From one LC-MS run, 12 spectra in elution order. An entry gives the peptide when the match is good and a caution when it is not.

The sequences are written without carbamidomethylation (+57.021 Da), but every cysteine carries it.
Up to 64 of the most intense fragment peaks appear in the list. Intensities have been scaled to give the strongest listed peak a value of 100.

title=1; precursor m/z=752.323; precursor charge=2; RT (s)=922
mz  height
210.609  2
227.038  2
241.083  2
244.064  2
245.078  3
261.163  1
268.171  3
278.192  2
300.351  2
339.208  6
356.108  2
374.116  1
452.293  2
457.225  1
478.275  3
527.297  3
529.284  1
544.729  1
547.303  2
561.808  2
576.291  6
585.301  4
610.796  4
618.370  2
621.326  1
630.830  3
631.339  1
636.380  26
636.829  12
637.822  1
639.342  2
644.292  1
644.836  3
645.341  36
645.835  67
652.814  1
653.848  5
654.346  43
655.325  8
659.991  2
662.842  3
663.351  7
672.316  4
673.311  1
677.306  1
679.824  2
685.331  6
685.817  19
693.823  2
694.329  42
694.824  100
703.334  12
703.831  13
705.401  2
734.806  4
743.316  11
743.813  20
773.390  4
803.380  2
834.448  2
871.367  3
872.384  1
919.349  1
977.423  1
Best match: QGS[Phospho]GR[Label:13C(6)]ES[Phospho]PSLASR[Label:13C(6)]
Estimated probability: 95%
Modifications: phosphorylation on S3, a heavy SILAC label on R5, phosphorylation on S7 and a heavy SILAC label on R13
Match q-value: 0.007
Interpreted peaks: 268.17 [y2]; 339.21 [y3]; 452.29 [y4]; 527.30 [y10-H3PO4++]; 576.29 [y10++]; 610.80 [y11-H3PO4++]; 618.37 [y6-H2O]; 636.38 [y6]; 703.33 [parent-H3PO4++]; 703.83 [parent-H3PO4++ isotope]; 705.40 [y7-H3PO4]; 743.32 [parent-H2O++]; 743.81 [parent-NH3++]; 803.38 [y7]; 834.45 [y8-H3PO4]

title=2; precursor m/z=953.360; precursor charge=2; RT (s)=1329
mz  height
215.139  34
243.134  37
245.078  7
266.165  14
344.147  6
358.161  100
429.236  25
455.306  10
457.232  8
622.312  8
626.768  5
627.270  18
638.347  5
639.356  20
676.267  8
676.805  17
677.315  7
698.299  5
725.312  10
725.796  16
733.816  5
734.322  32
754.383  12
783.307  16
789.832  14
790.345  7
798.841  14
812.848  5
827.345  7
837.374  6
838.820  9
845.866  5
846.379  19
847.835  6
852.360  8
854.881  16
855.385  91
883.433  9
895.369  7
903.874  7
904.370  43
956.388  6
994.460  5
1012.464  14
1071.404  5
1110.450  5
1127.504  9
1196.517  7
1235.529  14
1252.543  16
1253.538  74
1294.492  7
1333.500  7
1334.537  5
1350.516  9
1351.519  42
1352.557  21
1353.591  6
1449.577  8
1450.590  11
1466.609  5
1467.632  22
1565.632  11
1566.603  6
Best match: IEDVGS[Phospho]DEEDDS[Phospho]GK[Label:2H(4)]DK[Label:2H(4)]
Estimated probability: 99%
Modifications: phosphorylation on S6, phosphorylation on S12, a SILAC label on K14 and a SILAC label on K16
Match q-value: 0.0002
Interpreted peaks: 215.14 [a2]; 243.13 [b2]; 245.08 [internal-ED]; 266.17 [y2]; 344.15 [internal-EDV]; 358.16 [b3]; 429.24 [a4]; 455.31 [y4]; 457.23 [b4]; 622.31 [y5]; 639.36 [y6-H3PO4]; 676.27 [y12-H3PO4++]; 698.30 [b7-H3PO4]; 725.80 [y13-H3PO4++]; 754.38 [y7-H3PO4]; 783.31 [y14-H3PO4++]; 827.35 [b8-H3PO4]; 847.84 [y15-H3PO4++]; 852.36 [y7]; 883.43 [y8-H3PO4]; 904.37 [parent-H3PO4++]; 956.39 [b9-H3PO4]; 1012.46 [y9-H3PO4]; 1071.40 [b10-H3PO4]; 1110.45 [y9]; 1127.50 [y10-H3PO4]; 1294.49 [y11-H3PO4]; 1351.52 [y12-H3PO4]; 1450.59 [y13-H3PO4]

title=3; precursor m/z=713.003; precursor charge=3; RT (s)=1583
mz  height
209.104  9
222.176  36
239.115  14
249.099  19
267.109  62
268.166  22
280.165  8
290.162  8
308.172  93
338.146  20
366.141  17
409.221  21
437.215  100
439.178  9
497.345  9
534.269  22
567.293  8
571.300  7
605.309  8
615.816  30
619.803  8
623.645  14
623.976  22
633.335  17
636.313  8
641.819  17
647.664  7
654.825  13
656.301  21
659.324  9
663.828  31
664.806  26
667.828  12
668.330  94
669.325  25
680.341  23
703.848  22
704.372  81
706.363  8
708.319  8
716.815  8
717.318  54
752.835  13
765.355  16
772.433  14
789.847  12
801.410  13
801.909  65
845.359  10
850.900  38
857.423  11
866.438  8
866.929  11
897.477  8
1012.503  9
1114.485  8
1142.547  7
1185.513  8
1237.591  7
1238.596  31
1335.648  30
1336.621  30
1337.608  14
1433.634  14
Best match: VAHEPVAPPEDK[Label:2H(4)]ES[Phospho]ESEAK[Label:2H(4)]
Estimated probability: 95%
Modifications: a SILAC label on K12, phosphorylation on S14 and a SILAC label on K19
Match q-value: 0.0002
Interpreted peaks: 209.10 [internal-AH]; 222.18 [y2]; 239.12 [internal-HE-CO]; 249.10 [internal-HE-H2O]; 267.11 [internal-HE]; 268.17 [internal-PVA]; 290.16 [b3-H2O]; 308.17 [b3]; 338.15 [internal-AHE]; 409.22 [a4]; 437.22 [b4]; 534.27 [b5]; 567.29 [y5]; 571.30 [internal-PPEDK[Label:2H(4)]]; 619.80 [y11-H3PO4++]; 633.34 [b6]; 636.31 [y6-H3PO4]; 656.30 [y17+++]; 668.33 [y12-H3PO4++]; 680.34 [parent-H3PO4+++]; 703.85 [y13-H3PO4++]; 704.37 [b7]; 708.32 [y12-H2O++]; 717.32 [y12++]; 752.84 [y13++]; 765.36 [y7-H3PO4]; 801.91 [y15-H3PO4++]; 850.90 [y15++]; 866.44 [y16-H3PO4++]; 897.48 [y8-H3PO4]; 1012.50 [y9-H3PO4]; 1142.55 [b11]; 1238.60 [y11-H3PO4]; 1335.65 [y12-H3PO4]; 1433.63 [y12]

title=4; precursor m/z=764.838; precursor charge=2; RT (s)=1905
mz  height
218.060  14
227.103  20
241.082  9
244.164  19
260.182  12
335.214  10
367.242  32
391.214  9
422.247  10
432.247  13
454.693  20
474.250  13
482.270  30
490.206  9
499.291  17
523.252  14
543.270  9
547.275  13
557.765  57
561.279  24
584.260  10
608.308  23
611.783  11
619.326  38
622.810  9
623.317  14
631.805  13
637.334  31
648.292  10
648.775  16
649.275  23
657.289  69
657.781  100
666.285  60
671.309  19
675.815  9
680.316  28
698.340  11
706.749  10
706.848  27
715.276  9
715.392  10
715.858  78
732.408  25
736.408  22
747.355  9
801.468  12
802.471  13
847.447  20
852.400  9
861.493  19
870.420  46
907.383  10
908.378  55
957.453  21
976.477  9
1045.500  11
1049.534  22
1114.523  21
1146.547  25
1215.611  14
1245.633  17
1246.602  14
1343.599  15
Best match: QSPS[Phospho]PSEVSQSPGR[Label:13C(6)]
Estimated probability: 55%
Interpreted peaks: 335.21 [y3]; 422.25 [y4]; 608.31 [y12-H3PO4++]; 619.33 [y6-H2O]; 637.33 [y6]; 648.29 [y12-H2O++]; 648.78 [y12-NH3++]; 649.28 [y12-NH3++ isotope]; 657.29 [y12++]; 715.86 [parent-H3PO4++]; 736.41 [y7]; 847.45 [y8-H2O]; 1049.53 [y10]; 1215.61 [y12-H3PO4]

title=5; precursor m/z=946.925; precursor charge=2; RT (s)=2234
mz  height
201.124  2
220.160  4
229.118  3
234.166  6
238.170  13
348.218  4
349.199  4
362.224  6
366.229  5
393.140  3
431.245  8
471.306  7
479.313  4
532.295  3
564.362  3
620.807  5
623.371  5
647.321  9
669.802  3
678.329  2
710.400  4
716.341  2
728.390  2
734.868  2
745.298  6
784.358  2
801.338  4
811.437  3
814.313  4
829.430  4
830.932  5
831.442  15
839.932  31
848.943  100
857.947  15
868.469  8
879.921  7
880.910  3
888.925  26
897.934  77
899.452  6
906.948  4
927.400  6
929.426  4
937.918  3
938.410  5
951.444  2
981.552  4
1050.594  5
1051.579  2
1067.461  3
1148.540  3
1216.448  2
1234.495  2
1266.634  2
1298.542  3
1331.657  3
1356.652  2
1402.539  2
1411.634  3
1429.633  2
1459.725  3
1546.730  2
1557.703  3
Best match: R[Label:13C(6)]AQS[Phospho]TDS[Phospho]LGTSGSLQSK[Label:2H(4)]
Estimated probability: 90%
Lower-ranked matches: R[Label:13C(6)]AQST[Phospho]DS[Phospho]LGTSGSLQSK[Label:2H(4)] (5%)
The site of the modification is ambiguous.
Modifications: a heavy SILAC label on R1, phosphorylation on S4, phosphorylation on S7 and a SILAC label on K17
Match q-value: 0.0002
Interpreted peaks, taking the likeliest candidate: 201.12 [internal-SL]; 220.16 [y2-H2O]; 234.17 [b2]; 238.17 [y2]; 348.22 [y3-H2O]; 349.20 [y3-NH3]; 362.22 [b3]; 366.23 [y3]; 431.25 [b4-H3PO4]; 479.31 [y4]; 532.30 [b5-H3PO4]; 623.37 [y6]; 647.32 [b6-H3PO4]; 710.40 [y7]; 745.30 [b6]; 814.31 [b7-H3PO4]; 868.47 [y9]; 897.93 [parent-H3PO4++]; 927.40 [b8-H3PO4]; 937.92 [parent-H2O++]; 938.41 [parent-NH3++]; 981.55 [y10]; 1148.54 [y11]; 1429.63 [b14-H3PO4]; 1557.70 [b15-H3PO4]

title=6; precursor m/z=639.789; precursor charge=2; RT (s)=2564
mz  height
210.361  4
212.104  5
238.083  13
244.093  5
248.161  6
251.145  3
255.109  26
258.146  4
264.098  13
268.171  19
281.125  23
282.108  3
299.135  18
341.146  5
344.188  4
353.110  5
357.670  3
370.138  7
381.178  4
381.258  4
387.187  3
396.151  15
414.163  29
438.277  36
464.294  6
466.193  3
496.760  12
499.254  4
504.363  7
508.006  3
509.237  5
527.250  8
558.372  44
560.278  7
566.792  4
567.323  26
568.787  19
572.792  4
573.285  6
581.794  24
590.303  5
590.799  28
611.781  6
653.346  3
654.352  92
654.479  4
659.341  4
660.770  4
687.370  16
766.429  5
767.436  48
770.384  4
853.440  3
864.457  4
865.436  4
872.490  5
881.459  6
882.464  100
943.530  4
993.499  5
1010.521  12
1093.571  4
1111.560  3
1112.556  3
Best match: S[Phospho]TQDLSEGISR[Label:13C(6)]
Estimated probability: 85%
Lower-ranked matches: ST[Phospho]QDLSEGISR[Label:13C(6)] (15%)
The site of the modification is ambiguous.
Modifications: phosphorylation on S1 and a heavy SILAC label on R11
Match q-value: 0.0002
Interpreted peaks, taking the likeliest candidate: 244.09 [internal-QD]; 251.15 [y2-NH3]; 258.15 [internal-GIS]; 268.17 [y2]; 299.14 [b3-H3PO4]; 381.26 [y3]; 387.19 [internal-LSEG]; 414.16 [b4-H3PO4]; 438.28 [y4]; 496.76 [y9-H2O++]; 527.25 [b5-H3PO4]; 567.32 [y5]; 590.80 [parent-H3PO4++]; 654.35 [y6]; 767.44 [y7]; 864.46 [y8-H2O]; 865.44 [y8-NH3]; 882.46 [y8]; 993.50 [y9-NH3]; 1010.52 [y9]; 1111.56 [y10]; 1112.56 [y10 isotope]

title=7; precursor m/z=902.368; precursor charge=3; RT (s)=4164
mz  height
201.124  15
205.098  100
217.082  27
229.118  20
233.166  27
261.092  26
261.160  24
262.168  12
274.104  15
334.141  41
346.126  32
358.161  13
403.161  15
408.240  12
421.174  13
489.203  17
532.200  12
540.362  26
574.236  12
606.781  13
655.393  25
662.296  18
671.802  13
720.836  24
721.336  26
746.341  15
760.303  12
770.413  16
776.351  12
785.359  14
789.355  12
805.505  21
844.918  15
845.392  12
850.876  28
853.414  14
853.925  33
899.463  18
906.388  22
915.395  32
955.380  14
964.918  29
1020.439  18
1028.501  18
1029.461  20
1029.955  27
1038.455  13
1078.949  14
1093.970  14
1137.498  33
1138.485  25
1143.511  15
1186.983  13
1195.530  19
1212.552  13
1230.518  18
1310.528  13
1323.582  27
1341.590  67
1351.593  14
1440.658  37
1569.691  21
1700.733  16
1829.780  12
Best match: FGESEEVEMEVES[Phospho]DEEDDK[Label:2H(4)]QEK[Label:2H(4)]
Estimated probability: 99%
Modifications: phosphorylation on S13, a SILAC label on K19 and a SILAC label on K22
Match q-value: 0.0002
Interpreted peaks: 201.12 [internal-EV-CO]; 205.10 [b2]; 217.08 [internal-ES]; 229.12 [internal-EV]; 261.09 [internal-EM]; 262.17 [y2-H2O]; 274.10 [internal-GES]; 334.14 [b3]; 346.13 [internal-ESE]; 358.16 [internal-EEV]; 403.16 [b4-H2O]; 408.24 [y3]; 421.17 [b4]; 489.20 [internal-EVEM]; 532.20 [b5-H2O]; 540.36 [y4]; 606.78 [y10-H3PO4++]; 655.39 [y5]; 720.84 [y12-H3PO4++]; 721.34 [y12-H3PO4++ isotope]; 770.41 [y6]; 785.36 [y13-H3PO4++]; 850.88 [y14-H3PO4++]; 899.46 [y7]; 915.40 [y15-H3PO4++]; 955.38 [y15-H2O++]; 1028.50 [y8]; 1029.46 [y17-H3PO4++]; 1029.96 [y17-H3PO4++ isotope]; 1093.97 [y18-H3PO4++]; 1137.50 [y19-H3PO4++]; 1212.55 [y10-H3PO4]; 1230.52 [y21-H3PO4++]; 1310.53 [y10]; 1341.59 [y11-H3PO4]; 1440.66 [y12-H3PO4]; 1569.69 [y13-H3PO4]; 1700.73 [y14-H3PO4]; 1829.78 [y15-H3PO4]

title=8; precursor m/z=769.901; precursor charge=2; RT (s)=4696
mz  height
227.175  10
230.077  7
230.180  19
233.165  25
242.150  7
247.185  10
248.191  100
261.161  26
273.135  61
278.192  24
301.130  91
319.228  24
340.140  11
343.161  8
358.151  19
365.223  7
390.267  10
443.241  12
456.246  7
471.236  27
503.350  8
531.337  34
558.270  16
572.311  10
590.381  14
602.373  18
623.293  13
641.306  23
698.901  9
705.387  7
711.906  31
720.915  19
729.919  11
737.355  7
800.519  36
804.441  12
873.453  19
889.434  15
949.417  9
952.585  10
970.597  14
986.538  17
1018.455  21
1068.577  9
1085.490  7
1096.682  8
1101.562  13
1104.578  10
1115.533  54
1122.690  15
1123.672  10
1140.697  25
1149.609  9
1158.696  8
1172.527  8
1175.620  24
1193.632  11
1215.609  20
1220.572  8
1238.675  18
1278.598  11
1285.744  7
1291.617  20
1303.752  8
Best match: HYGITS[Phospho]PISLAAPK[Label:2H(4)]
Estimated probability: 85%
Lower-ranked matches: HYGIT[Phospho]SPISLAAPK[Label:2H(4)] (15%)
The site of the modification is ambiguous.
Modifications: phosphorylation on S6 and a SILAC label on K14
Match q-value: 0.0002
Interpreted peaks, taking the likeliest candidate: 230.18 [y2-H2O]; 248.19 [y2]; 273.14 [a2]; 301.13 [b2]; 319.23 [y3]; 340.14 [b3-H2O]; 358.15 [b3]; 390.27 [y4]; 443.24 [a4]; 471.24 [b4]; 503.35 [y5]; 590.38 [y6]; 641.31 [b6-H3PO4]; 720.92 [parent-H3PO4++]; 800.52 [y8]; 949.42 [b8]; 970.60 [y10-H3PO4]; 1140.70 [y12-H3PO4]; 1193.63 [b12-H3PO4]; 1220.57 [b11]; 1238.68 [y12]; 1291.62 [b12]; 1303.75 [y13-H3PO4]

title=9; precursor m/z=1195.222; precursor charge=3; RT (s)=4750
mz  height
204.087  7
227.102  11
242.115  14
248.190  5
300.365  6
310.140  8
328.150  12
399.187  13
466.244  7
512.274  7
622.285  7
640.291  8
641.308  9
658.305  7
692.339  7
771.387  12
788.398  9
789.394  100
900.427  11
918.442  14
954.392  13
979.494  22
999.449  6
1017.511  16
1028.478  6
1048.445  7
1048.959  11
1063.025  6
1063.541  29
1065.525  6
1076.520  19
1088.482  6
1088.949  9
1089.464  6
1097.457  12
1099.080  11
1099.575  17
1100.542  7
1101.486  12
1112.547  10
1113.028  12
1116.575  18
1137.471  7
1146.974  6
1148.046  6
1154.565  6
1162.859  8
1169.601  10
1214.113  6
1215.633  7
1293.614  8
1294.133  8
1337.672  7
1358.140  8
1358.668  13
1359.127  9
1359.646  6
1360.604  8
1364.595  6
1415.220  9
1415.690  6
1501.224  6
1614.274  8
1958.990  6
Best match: STAPETAIECTQAPAPAS[Phospho]EDEK[Label:2H(4)]VVVEPPEGEEK[Label:2H(4)]
Estimated probability: 90%
Modifications: phosphorylation on S18, a SILAC label on K22 and a SILAC label on K33
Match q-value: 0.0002
Interpreted peaks: 227.10 [internal-PE]; 242.12 [b3-H2O]; 310.14 [internal-PET-H2O]; 328.15 [internal-PET]; 399.19 [internal-TAPE]; 466.24 [y4]; 512.27 [internal-PETAI]; 640.29 [b7-H2O]; 658.31 [b7]; 692.34 [y6]; 771.39 [b8]; 789.39 [y7]; 900.43 [b9]; 918.44 [y8]; 979.49 [y18-H3PO4++]; 1017.51 [y9]; 1028.48 [y18++]; 1063.54 [y20-H3PO4++]; 1099.08 [y21-H3PO4++]; 1099.58 [y21-H3PO4++ isotope]; 1112.55 [y20++]; 1116.58 [y10]; 1148.05 [y21++]; 1215.63 [y11]; 1293.61 [y24-H3PO4++]; 1358.14 [y25-H3PO4++]; 1360.60 [b13]; 1614.27 [y29++]

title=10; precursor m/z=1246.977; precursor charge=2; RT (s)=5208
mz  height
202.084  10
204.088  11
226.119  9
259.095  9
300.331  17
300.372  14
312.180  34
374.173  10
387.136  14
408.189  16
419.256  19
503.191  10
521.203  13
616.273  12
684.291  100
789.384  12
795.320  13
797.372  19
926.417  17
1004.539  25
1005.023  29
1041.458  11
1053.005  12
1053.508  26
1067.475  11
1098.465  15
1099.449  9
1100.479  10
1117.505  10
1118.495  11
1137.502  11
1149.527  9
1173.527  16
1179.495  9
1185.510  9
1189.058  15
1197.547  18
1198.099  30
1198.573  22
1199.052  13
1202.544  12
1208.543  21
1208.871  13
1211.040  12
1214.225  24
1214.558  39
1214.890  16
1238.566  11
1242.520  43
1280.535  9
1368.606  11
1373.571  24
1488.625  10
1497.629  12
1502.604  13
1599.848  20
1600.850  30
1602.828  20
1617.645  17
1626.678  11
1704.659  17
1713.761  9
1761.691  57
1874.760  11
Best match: SNSS[Phospho]YLGSDEMGSGDELPCDMR[Label:13C(6)]
Estimated probability: 50%
Lower-ranked matches: SNS[Phospho]SYLGSDEMGSGDELPCDMR[Label:13C(6)] (35%); S[Phospho]NSSYLGSDEMGSGDELPCDMR[Label:13C(6)] (10%)
The site of the modification is ambiguous.
Interpreted peaks, taking the likeliest candidate: 202.08 [b2]; 312.18 [y2]; 521.20 [b5-H3PO4]; 684.29 [y5]; 797.37 [y6]; 926.42 [y7]; 1041.46 [y8]; 1098.47 [y9]; 1185.51 [y10]; 1242.52 [y11]; 1373.57 [y12]; 1502.60 [y13]; 1617.65 [y14]; 1704.66 [y15]; 1761.69 [y16]; 1874.76 [y17]

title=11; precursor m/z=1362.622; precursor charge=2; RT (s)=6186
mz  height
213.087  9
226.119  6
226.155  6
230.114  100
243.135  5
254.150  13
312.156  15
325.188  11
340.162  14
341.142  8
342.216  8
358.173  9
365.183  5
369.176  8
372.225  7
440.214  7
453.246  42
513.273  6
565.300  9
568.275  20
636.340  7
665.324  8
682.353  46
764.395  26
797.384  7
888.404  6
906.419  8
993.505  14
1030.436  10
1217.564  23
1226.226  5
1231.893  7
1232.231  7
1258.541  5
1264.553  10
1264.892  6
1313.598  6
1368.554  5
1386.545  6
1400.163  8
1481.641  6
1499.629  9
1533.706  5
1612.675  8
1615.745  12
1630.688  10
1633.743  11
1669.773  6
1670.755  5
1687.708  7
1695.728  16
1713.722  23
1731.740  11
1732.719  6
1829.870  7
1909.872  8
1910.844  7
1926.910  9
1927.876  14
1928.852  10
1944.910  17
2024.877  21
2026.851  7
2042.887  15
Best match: ELLTSDS[Phospho]PPHNDIMTPVDPGVAQPN
Estimated probability: 65%
Lower-ranked matches: ELLTS[Phospho]DSPPHNDIMTPVDPGVAQPN (15%); ELLT[Phospho]SDSPPHNDIMTPVDPGVAQPN (10%)
The site of the modification is ambiguous.
Interpreted peaks, taking the likeliest candidate: 213.09 [y2-NH3]; 226.12 [internal-QP]; 230.11 [y2]; 243.14 [b2]; 254.15 [internal-PGV]; 312.16 [internal-PVD]; 325.19 [internal-PGVA]; 340.16 [y3-H2O]; 341.14 [y3-NH3]; 358.17 [y3]; 369.18 [internal-VDPG]; 453.25 [internal-PGVAQ]; 565.30 [internal-PVDPGV]; 568.28 [y6-NH3]; 665.32 [y7-NH3]; 682.35 [y7]; 797.38 [y8]; 993.51 [y10]; 1368.55 [b12-H2O]; 1481.64 [b13-H2O]; 1612.68 [b14-H2O]; 1630.69 [b14]; 1633.74 [b15-H3PO4]; 1713.72 [b15-H2O]; 1731.74 [b15]; 1829.87 [b17-H3PO4]; 1910.84 [b17-NH3]; 1927.88 [b17]; 1944.91 [b18-H3PO4]; 2024.88 [b18-H2O]; 2042.89 [b18]

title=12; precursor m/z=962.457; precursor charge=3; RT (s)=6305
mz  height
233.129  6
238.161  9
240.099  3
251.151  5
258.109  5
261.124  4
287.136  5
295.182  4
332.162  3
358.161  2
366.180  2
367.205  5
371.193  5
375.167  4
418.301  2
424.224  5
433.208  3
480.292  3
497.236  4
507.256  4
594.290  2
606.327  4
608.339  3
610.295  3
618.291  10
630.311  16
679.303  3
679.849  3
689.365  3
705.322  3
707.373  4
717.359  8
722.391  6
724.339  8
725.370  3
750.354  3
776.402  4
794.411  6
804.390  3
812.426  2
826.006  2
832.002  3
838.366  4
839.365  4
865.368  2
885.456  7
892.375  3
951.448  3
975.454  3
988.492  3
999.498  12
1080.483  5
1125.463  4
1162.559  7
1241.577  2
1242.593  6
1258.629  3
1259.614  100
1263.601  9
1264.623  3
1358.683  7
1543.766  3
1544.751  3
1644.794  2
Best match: TSS[Phospho]ISGPLSPAYTGQVPYNYNQLEGR[Label:13C(6)]
Estimated probability: 30%
Lower-ranked matches: TS[Phospho]SISGPLSPAYTGQVPYNYNQLEGR[Label:13C(6)] (30%); TSSIS[Phospho]GPLSPAYTGQVPYNYNQLEGR[Label:13C(6)] (20%); T[Phospho]SSISGPLSPAYTGQVPYNYNQLEGR[Label:13C(6)] (10%)
The site of the modification is ambiguous.
Interpreted peaks, taking the likeliest candidate: 233.13 [internal-PY-CO]; 238.16 [y2]; 258.11 [b3-H3PO4]; 261.12 [internal-PY]; 287.14 [internal-TGQ]; 332.16 [internal-PAY]; 367.21 [y3]; 371.19 [b4-H3PO4]; 375.17 [internal-PYN]; 433.21 [internal-PAYT]; 480.29 [y4]; 618.29 [internal-PAYTGQ]; 630.31 [y10++]; 679.85 [y11++]; 722.39 [y6]; 885.46 [y7]; 892.38 [b9-H2O]; 988.49 [y17++]; 999.50 [y8]; 1162.56 [y9]; 1242.59 [y10-NH3]; 1259.61 [y10]; 1358.68 [y11]; 1543.77 [y13]

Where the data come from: The specimen is from Homo sapiens. Recorded for this sample: strain: Jurkat (CD22BBz CAR clone) co-incubated with NALM6; material: cells; time: 15 min co-incubation; extract: phosphopeptides (TiO2 and Fe-NTA enrichment); fraction: high pH fraction 6. Proteins were digested with trypsin. MS/MS on Q Exactive HF-X, fragmentation by HCD.